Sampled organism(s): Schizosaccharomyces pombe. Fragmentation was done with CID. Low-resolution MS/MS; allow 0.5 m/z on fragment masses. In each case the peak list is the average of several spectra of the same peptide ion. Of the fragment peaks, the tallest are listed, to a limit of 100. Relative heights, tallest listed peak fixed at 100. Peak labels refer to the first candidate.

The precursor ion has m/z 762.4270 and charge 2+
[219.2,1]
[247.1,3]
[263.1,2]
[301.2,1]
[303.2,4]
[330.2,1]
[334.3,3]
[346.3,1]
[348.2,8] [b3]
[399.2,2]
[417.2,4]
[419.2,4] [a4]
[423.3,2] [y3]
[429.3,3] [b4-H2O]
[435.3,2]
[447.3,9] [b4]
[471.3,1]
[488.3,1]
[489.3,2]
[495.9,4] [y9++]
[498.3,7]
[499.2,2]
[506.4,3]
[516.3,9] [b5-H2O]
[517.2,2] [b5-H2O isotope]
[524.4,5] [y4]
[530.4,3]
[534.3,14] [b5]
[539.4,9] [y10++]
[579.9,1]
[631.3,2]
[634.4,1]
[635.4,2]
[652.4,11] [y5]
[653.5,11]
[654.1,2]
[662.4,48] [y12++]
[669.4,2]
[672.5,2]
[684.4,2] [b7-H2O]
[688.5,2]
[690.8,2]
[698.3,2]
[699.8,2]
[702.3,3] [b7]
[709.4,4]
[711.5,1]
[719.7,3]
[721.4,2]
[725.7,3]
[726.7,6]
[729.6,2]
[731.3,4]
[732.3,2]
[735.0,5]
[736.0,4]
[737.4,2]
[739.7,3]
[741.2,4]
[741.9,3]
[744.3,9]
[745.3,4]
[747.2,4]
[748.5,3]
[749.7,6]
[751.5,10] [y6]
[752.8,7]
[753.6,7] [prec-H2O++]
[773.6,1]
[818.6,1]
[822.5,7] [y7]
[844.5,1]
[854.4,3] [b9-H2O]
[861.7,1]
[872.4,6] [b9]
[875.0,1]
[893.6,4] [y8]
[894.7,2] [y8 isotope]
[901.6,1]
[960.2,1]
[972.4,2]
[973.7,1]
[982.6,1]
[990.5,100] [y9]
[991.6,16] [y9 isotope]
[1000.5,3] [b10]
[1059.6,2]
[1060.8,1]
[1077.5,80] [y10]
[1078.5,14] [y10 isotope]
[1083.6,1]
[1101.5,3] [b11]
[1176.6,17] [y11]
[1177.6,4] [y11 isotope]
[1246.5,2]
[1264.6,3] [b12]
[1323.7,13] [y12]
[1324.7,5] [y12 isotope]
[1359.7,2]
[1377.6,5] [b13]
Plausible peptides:
* TVFVSPAAVQTYLK, very high
Chemical formula: C72H114N16O20 | Monoisotopic mass: 1522.8395 Da | Explained intensity: 71% | Bonds covered: 12 of 13 | From protein: Putative proline--tRNA ligase C19C7.06 (prs1, O60155) | Location: 147-160